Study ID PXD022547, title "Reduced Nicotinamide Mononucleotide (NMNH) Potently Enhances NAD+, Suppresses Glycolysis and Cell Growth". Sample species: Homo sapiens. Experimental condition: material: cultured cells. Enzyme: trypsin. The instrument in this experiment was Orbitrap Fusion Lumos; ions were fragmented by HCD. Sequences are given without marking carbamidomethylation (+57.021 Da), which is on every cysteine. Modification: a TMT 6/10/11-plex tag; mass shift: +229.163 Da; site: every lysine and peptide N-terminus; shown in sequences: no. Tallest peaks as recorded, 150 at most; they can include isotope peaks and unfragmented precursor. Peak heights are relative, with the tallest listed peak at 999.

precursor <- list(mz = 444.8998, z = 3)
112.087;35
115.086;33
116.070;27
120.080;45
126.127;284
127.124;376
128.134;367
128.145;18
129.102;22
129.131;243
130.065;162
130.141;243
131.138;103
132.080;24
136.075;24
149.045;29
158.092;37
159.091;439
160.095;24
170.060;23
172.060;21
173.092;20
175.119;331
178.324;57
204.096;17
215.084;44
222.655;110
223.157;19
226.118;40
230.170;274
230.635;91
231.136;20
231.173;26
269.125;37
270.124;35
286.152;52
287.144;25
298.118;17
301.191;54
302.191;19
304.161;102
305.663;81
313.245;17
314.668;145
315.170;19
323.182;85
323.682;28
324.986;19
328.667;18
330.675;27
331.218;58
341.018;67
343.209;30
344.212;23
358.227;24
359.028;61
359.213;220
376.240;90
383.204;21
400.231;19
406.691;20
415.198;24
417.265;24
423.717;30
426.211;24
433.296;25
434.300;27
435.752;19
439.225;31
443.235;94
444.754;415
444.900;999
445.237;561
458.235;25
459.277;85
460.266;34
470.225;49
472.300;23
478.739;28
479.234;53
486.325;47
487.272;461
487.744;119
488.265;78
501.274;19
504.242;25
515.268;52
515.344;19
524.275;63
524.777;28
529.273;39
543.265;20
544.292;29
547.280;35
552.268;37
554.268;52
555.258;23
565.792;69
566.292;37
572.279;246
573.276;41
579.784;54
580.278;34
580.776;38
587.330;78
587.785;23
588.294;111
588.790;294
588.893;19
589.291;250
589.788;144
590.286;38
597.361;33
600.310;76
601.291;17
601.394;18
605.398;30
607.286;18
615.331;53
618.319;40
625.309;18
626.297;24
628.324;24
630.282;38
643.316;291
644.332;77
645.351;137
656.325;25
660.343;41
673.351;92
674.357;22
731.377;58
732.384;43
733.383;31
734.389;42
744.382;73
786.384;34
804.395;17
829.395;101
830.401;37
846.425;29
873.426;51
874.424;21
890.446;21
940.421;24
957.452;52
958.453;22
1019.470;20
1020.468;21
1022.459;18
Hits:
* EQWAERER: 0.99
PTMs: only the fixed ones | Bonds covered: 7 of 7 | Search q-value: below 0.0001 | Protein match: Apoptotic chromatin condensation inducer in the nucleus (ACIN1, Q9UKV3) | Location: 1144-1151 | Taxon: Homo sapiens | Order not fixed by the main ion series: none
Peak annotations:
- 112.087: immonium R-NH3
- 126.127: reporter ion
- 127.124: reporter ion
- 128.134: reporter ion
- 129.131: reporter ion
- 130.141: reporter ion
- 131.138: reporter ion
- 158.092: y1-NH3
- 159.091: immonium W
- 160.095: immonium W isotope
- 175.119: y1
- 230.170: intact tag
- 230.635: y3^2
- 231.136: y3^2 isotope
- 231.173: intact tag isotope
- 286.152: y2-H2O
- 304.161: y2
- 330.675: y5^2
- 331.218: a1
- 359.213: b1
- 415.198: y6-NH3^2
- 423.717: y6^2
- 439.225: precursor-NH3^3
- 443.235: y3-NH3
- 444.900: precursor^3
- 445.237: precursor^3 isotope
- 459.277: a2
- 460.266: y3
- 478.739: y7-H2O^2
- 479.234: y7-NH3^2
- 487.272: b2
- 487.744: y7^2
- 515.268: b6^2
- 543.265: WAER internal
- 572.279: y4-NH3
- 579.784: b7^2
- 643.316: y5-NH3
- 645.351: a3
- 656.325: b3-NH3
- 660.343: y5
- 673.351: b3
- 674.357: b3 isotope
- 744.382: b4
- 829.395: y6-NH3
- 830.401: y6-NH3 isotope
- 846.425: y6
- 873.426: b5
- 874.424: b5 isotope
- 957.452: y7-NH3
- 958.453: y7-NH3 isotope